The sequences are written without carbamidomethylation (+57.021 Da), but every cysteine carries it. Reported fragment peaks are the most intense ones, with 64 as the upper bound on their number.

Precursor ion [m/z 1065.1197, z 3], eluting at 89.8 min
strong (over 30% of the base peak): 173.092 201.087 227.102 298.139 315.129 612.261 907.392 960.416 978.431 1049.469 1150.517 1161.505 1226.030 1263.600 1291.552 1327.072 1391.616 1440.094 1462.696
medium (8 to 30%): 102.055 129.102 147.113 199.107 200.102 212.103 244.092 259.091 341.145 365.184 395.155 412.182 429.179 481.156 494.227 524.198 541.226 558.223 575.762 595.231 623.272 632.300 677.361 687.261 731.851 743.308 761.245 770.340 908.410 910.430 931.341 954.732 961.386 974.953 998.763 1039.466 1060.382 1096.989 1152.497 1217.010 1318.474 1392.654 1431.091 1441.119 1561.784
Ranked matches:
1) AENPEAMEEDEEEEVAQITAAHFEESMK 0.99
Precursor mass error: -0.5 ppm
Explained intensity: 86%
Backbone bonds with an ion: 23 of 27
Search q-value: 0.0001
From protein: Uncharacterized protein (AXG93_1200s1510, A0A176WJS4)
Location: 726-753
Taxon: Marchantia polymorpha
Neutral mass: 3192.337 Da
Stretches of unproven order: A1-E2, A16-Q17, S26-M27
Fragment ions:
E immonium	102.055
y1-H2O	129.102
y1	147.113
a2	173.092
int(PE-CO)	199.107
int(AQ)	200.102
b2	201.087
int(NP)	212.103
int(PE)	227.102
int(EN)	244.092
int(EE)	259.091
int(PEA)	298.139
b3	315.129
int(ENP)	341.145
y3	365.184
b4-NH3	395.155
b4	412.182
int(PEAM)	429.179
y4	494.227
b5-NH3	524.198
b5	541.226
int(PEAME)	558.223
y10²⁺	575.762
b6-NH3	595.231
b6	612.261
y5	623.272
y11²⁺	632.300
int(PEAMEE)	687.261
y13²⁺	731.851
b7	743.308
y6	770.340
y7	907.392
y16²⁺	910.430
y8-H2O	960.416
y17²⁺	974.953
y8	978.431
y18²⁺	1039.466
y9	1049.469
y19²⁺	1096.989
y10	1150.517
y20-H2O²⁺	1152.497
y20²⁺	1161.505
y21-H2O²⁺	1217.010
y21²⁺	1226.030
y11	1263.600
y22²⁺	1291.552
y23²⁺	1327.072
y25-H2O²⁺	1431.091
y25²⁺	1440.094
y13	1462.696
y14	1561.784

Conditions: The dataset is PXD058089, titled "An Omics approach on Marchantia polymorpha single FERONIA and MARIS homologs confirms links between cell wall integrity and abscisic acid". Species: Marchantia polymorpha. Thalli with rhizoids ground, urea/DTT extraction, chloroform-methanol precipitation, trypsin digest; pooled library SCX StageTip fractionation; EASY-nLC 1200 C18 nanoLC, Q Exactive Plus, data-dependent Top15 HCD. Sample details: run type: fraction series; material: thallus with rhizoids; pooled conditions: Tak-1, Tak-2, Mpfer-1, Mpmri-1; extract: strong cation exchange fractionation; fraction: SCX fraction 5. The peptides result from digestion with trypsin. Spectra were recorded on Q Exactive Plus using HCD fragmentation.